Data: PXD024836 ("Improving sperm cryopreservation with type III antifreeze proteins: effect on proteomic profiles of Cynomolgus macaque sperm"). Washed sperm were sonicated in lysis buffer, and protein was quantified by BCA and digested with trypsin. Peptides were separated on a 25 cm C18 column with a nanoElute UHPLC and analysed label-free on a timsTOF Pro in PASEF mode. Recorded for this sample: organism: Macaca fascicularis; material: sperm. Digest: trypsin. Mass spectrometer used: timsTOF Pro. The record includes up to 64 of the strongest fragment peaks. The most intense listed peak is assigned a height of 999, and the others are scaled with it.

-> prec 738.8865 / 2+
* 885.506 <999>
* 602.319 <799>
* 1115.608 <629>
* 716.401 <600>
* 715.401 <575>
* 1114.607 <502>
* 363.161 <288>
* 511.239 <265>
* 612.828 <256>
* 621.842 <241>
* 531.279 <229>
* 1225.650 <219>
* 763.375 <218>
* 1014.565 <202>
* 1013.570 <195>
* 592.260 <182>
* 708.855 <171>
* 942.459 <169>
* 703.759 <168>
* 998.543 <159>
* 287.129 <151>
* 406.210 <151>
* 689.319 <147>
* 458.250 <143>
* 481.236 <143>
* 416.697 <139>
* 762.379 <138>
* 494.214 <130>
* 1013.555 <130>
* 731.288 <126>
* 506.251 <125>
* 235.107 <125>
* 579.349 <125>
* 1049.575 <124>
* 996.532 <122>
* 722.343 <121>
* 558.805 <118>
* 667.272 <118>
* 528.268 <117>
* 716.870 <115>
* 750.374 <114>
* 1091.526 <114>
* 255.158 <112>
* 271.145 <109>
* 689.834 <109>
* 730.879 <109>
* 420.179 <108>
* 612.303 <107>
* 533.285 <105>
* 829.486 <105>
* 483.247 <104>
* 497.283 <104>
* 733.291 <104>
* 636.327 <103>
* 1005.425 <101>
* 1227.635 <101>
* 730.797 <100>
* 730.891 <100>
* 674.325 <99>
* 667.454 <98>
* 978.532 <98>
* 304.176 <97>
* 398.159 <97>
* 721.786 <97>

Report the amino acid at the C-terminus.
Arginine, i.e. R.

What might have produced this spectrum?
  AYQTQGLLAQEVR: near certain

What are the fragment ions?
235.107 = b2 | 363.161 = b3 | 531.279 = y4 | 592.260 = b5 | 602.319 = y5 | 612.828 = y11-H2O(2+) | 621.842 = y11(2+) | 715.401 = y6 | 762.379 = b7 | 885.506 = y8 | 996.532 = y9-NH3 | 1013.570 = y9 | 1014.565 = y9 M+1 | 1114.607 = y10 | 1115.608 = y10 M+1 | 1225.650 = y11-NH3

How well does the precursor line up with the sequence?
The theoretical value, m/z 738.8939, yields a relative error of -10.0 ppm.

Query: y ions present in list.
y4, y5, y6, y8, y9, y10 and y11.